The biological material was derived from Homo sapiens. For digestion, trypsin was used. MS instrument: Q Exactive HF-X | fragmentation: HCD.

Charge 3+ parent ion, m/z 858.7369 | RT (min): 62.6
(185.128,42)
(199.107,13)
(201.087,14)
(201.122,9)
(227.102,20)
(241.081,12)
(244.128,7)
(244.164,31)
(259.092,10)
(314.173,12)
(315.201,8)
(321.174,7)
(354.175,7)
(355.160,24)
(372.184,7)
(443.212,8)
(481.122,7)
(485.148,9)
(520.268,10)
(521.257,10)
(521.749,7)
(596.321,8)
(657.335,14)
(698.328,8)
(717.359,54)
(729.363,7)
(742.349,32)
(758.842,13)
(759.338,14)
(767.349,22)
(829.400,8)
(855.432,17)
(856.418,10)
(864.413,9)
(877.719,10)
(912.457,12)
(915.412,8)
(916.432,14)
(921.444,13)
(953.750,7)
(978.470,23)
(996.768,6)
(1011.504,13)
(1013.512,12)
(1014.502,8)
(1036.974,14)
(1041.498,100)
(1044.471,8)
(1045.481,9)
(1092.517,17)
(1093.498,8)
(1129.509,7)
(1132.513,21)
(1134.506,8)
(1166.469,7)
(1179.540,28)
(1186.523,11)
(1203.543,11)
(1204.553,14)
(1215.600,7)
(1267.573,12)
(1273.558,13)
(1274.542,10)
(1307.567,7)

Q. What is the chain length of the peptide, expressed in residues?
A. Residues: 24.

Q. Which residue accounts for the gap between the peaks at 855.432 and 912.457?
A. Measured gap 57.025 versus residue mass 57.021: a match to glycine (G).

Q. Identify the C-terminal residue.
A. K = lysine.

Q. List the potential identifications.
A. PREPFDLGEPEQSNGGFPCTTAPK
Assignment confidence: near certain

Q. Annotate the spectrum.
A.
- int(EP-CO), 199.107
- int(EP), 227.102
- y2, 244.164
- y3, 315.201
- int(PEQ), 355.160
- b9++, 521.257
- b12++, 698.328
- y7, 717.359
- b6, 742.349
- y15-NH3++, 758.842
- y15-NH3++ isotope, 759.338
- y15++, 767.349
- b7, 855.432
- y8, 864.413
- b8, 912.457
- y9, 921.444
- y10, 978.470
- b9, 1041.498
- y11, 1092.517
- y12, 1179.540
- b11, 1267.573

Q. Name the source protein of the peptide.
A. Endophilin-A2 (SH3GL1, Q99961), residues 259 to 282.

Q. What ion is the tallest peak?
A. The m/z 1041.498 peak is b9, meaning the first 9 residues (PREPFDLGE), charge 1+.

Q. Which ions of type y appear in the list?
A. y2, y3, y7, y8, y9, y10, y11, y12 and y15.

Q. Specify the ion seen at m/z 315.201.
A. The peak at m/z 315.201 belongs to y3, i.e. the last 3 residues (APK), charge 1+.